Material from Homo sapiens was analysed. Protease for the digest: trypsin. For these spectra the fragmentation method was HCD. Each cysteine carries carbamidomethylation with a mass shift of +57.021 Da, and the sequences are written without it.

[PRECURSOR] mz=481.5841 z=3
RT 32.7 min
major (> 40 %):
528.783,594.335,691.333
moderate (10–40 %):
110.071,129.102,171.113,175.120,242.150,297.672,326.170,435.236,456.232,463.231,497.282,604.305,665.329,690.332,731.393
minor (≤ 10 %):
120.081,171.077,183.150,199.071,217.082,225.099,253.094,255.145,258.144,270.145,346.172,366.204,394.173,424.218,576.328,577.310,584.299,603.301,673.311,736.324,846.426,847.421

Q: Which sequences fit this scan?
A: LGSEPLN[+0.9840]HPPGAPR
Confidence in the match: 99%
Other contenders: -

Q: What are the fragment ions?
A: 594.335 -> y6+, 528.783 -> y10++, 497.282 -> y5+, 731.393 -> y7+, 297.672 -> y6++, 110.071 -> imm H, 463.231 -> internal PLN[+0.9840]H, 171.113 -> b2+, 665.329 -> y13++, 326.170 -> internal PLN[+0.9840], 175.120 -> y1+, 584.299 -> y11-H2O++, 258.144 -> b3+, 366.204 -> y7++, 846.426 -> y8+, 225.099 -> internal N[+0.9840]H-CO, 253.094 -> internal N[+0.9840]H, 199.071 -> internal SE-H2O, 255.145 -> y2-NH3+, 577.310 -> y6-NH3+, 217.082 -> internal SE

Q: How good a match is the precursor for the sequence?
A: We calculate m/z 481.5844, so the error is -0.6 ppm.

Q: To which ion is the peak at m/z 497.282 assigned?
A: m/z 497.282 is labelled y5+, which refers to the last 5 residues (PGAPR), charge 1+.

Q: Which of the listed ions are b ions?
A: b2 and b3.